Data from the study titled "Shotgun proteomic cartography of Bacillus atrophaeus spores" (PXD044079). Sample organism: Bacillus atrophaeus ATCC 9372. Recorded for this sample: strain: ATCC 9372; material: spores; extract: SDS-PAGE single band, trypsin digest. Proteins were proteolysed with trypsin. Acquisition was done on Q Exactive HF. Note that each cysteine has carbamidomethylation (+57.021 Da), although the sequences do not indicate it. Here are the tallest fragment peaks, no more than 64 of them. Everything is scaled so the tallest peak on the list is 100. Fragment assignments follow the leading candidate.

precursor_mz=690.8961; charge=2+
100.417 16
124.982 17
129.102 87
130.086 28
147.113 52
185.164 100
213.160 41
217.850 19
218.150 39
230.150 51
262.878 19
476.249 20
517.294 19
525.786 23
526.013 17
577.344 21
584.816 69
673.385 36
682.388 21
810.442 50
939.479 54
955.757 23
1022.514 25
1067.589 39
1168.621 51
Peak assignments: 129.102 is y1-H2O | 130.086 is y1-NH3 | 147.113 is y1 | 185.164 is a2 | 213.160 is b2 | 218.150 is y2 | 230.150 is int. TK | 525.786 is b9^2+ | 584.816 is y10^2+ | 673.385 is y6 | 682.388 is prec-NH3^2+ | 810.442 is y7 | 939.479 is y8 | 1067.589 is y9 | 1168.621 is y10
Leading candidate: VITKEHVENLAK (0.99)
Chemical formula: C61H105N17O19
Monoisotopic mass: 1379.7773 Da
Error: +0.3 ppm
Share of listed intensity explained: 79%
Cleavages seen: 8 of 11
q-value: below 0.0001
Protein match: Aconitate hydratase (BATR1942_07030, A0ABM5LX00)
Position in protein: 63-74
Organism: Bacillus atrophaeus